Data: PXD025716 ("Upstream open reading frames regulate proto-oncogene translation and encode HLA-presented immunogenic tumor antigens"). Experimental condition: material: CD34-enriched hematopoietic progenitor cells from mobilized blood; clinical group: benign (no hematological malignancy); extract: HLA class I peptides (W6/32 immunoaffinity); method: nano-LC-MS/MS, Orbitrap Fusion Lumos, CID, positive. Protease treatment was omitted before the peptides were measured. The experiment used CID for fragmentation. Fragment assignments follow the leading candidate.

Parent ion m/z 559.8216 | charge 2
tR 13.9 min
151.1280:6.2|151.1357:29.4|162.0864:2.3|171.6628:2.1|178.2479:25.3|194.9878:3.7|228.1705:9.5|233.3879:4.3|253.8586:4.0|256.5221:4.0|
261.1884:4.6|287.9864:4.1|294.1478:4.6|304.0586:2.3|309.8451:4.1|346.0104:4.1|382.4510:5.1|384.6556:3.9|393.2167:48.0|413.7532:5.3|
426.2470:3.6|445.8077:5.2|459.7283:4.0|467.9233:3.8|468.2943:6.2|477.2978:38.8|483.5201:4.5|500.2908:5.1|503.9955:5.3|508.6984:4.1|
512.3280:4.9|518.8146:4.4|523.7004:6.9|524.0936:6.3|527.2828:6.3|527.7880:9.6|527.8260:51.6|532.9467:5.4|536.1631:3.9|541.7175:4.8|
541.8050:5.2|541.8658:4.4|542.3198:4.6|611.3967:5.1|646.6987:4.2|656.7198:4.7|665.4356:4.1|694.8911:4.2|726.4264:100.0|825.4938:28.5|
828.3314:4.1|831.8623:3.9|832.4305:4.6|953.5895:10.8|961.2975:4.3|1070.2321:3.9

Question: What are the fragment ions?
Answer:
int. VK	228.1705
y2	294.1478
y3	393.2167
b8-H2O++	468.2943
b8++	477.2978
b4	512.3280
b5	611.3967
b6	726.4264
b7	825.4938
b8	953.5895

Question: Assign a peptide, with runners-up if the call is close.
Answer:
- KRVQVDVKM[+15.9949] 99%

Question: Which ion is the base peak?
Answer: Peak at m/z 726.4264, assigned b6: the first 6 residues (KRVQVD), charge 1+.

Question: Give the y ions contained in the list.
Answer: y2 and y3.

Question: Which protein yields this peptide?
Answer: Transcription intermediary factor 1-beta (TRIM28, Q13263), residues 289 to 297.